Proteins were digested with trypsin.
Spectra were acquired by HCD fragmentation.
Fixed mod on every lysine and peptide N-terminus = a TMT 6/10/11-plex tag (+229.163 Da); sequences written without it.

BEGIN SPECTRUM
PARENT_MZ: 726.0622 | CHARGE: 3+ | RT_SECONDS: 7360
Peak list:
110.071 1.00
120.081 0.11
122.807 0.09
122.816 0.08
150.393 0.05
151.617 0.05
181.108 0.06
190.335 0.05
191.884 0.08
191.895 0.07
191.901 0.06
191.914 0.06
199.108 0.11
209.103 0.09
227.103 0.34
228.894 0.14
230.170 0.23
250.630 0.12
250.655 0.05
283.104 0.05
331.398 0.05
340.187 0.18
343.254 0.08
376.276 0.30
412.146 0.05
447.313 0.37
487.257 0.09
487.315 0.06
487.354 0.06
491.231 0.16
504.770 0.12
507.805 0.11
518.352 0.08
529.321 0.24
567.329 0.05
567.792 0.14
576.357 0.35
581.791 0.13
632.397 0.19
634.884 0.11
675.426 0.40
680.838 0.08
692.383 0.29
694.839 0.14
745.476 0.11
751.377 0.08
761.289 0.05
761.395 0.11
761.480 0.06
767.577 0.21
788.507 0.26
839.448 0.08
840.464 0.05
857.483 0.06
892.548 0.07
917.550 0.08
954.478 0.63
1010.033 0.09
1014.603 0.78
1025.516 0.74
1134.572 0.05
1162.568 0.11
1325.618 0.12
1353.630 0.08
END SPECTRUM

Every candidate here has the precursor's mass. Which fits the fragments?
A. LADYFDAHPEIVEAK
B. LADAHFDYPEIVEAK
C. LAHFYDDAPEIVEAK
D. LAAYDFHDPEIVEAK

A fits best. Ion types: b and y; matched: 18 for A, 14 for B, 13 for C and 13 for D.

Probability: 0.99
Ion assignments: 110.071 imm H; 120.081 imm F; 181.108 internal-AH-CO; 199.108 internal-PE-CO; 209.103 internal-AH; 227.103 internal-PE; 230.170 whole tag; 340.187 internal-PEI; 343.254 b1; 376.276 y1; 447.313 y2; 507.805 y7 2+; 529.321 b3; 567.329 y8-H2O 2+; 576.357 y3; 581.791 b8 2+; 675.426 y4; 692.383 b4; 694.839 b10 2+; 751.377 b11 2+; 788.507 y5; 839.448 b5; 917.550 y6; 954.478 b6; 1014.603 y7; 1025.516 b7; 1134.572 a8; 1162.568 b8